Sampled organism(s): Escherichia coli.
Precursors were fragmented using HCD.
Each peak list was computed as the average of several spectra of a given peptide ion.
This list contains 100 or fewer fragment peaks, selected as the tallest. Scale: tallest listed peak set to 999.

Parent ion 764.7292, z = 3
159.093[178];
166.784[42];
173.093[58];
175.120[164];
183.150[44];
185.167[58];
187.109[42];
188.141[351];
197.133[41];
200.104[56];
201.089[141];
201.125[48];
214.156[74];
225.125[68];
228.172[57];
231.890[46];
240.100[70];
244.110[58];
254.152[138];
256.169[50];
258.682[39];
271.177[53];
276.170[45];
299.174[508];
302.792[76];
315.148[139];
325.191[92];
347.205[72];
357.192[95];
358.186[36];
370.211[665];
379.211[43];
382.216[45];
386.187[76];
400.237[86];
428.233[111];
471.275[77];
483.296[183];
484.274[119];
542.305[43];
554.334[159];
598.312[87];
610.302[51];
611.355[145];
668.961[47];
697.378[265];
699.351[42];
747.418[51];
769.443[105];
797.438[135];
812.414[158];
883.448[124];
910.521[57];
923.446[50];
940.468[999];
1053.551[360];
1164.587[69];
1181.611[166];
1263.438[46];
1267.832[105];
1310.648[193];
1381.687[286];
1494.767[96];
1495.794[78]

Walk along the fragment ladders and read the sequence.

Given a precursor m/z of 764.7292 and a charge of 3+, the neutral mass equals 2291.166 Da.

y fragments, read from the C-terminus, starting with one water and one proton (19.018):
y1 175.120: +156.102 = R
y2 276.170: +101.050 = T
y3 347.205: +71.035 = A
y4 484.274: +137.069 = H
y5 598.312: +114.038 = N
y6 697.378: +99.066 = V
y7 812.414: +115.036 = D
y8 883.448: +71.034 = A
y9 940.468: +57.020 = G
y10 1053.551: +113.083 = L/I
y11 1181.611: +128.060 = Q
y12 1310.648: +129.037 = E
y13 1381.687: +71.039 = A
y14 1494.767: +113.080 = L/I
Difference between MH+ and the last y ion: 797.41 = a stretch that the mass alone does not identify

Combined: [797.41]LAEQLGADVNHATR. These steps give only the mass of each gap. Read L as L or I.

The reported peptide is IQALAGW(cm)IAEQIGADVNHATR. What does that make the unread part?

- IQALAGW(cm): calculated 797.407, observed 797.41
Peptide mass: 2291.166 Da (calculated).

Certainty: very high
Peak labels:
imm. W 159.093
int AT 173.093
y(1) 175.120
int QA 200.104
int AE 201.089
a(2) 214.156
b(2)-17 225.125
int ALA 256.169
y(2) 276.170
int QIG 299.174
y(3) 347.205
int QIGA 370.211
y(4) 484.274
b(6) 554.334
y(5) 598.312
y(6) 697.378
y(7) 812.414
y(8) 883.448
y(9)-17 923.446
y(9) 940.468
y(10) 1053.551
y(11)-17 1164.587
y(11) 1181.611
y(12) 1310.648
y(13) 1381.687
y(14) 1494.767
y(14)+i 1495.794